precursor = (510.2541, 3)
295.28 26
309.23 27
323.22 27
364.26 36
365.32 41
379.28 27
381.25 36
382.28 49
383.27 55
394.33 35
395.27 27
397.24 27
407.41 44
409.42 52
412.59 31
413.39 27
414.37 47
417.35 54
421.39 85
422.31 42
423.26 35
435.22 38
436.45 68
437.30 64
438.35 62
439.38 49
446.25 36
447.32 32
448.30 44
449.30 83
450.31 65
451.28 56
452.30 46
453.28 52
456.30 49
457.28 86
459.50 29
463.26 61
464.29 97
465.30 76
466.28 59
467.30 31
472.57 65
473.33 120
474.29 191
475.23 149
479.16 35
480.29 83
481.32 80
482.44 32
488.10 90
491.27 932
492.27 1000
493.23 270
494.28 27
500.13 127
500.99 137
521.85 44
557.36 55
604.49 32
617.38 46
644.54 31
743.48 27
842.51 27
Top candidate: (ac)-M(ox)PTLDAPEERRR, probability 0.45 or WNLEISLDSGHEK isolated at M+1, probability 0.10
Neutral mass: 1527.740 Da
Fragment matches, assuming the first:
mz,ion
500.99,b4
473.33,a4
457.28,y7^2 or b8^2
842.51,y6

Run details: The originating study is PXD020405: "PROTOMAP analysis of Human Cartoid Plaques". Sample source (organism): Homo sapiens. Recorded for this sample: material: carotid atherosclerotic plaque tissue; clinical group: carotid atherosclerosis; method: SDS-PAGE in-gel tryptic digest, label-free LC-MS/MS; fraction: gel band 13. Digested with trypsin. Fragmentation used: CID. Low-resolution MS/MS; allow 0.5 m/z on fragment masses.